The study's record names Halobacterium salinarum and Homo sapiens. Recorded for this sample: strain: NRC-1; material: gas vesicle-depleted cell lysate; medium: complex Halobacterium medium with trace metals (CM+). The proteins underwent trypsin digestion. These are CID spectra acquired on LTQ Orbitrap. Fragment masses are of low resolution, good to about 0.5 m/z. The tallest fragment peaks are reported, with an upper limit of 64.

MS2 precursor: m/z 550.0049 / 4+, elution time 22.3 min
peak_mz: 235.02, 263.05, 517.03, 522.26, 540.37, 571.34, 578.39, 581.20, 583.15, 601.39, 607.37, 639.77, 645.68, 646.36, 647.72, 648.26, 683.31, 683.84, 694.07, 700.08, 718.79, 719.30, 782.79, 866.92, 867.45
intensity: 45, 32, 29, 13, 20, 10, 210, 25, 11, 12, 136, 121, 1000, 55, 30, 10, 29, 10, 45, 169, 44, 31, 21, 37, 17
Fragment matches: 235.02 a2; 263.05 b2; 517.03 b10^2+; 578.39 y15^3+; 607.37 y16^3+; 639.77 y17-H2O^3+ or y10-NH3^2+; 645.68 y17^3+; 647.72 y10^2+; 683.31 y11^2+; 718.79 y12^2+; 782.79 y13^2+; 866.92 y15^2+
Plausible peptides:
1) VYDSPAQAAEVEHDHMLER: 99%
Modified residues: none
Chemical formula: C93H141N27O33S
Calculated monoisotopic mass: 2195.9906 Da
Matched intensity: 80%
From protein: Small ribosomal subunit protein eS24 (rps24e, Q9HNL4)
Species: Halobacterium salinarum
Neutral mass: 2195.990 Da
Residues the ladder does not order: V1-Y2, P5-A6, V11-R19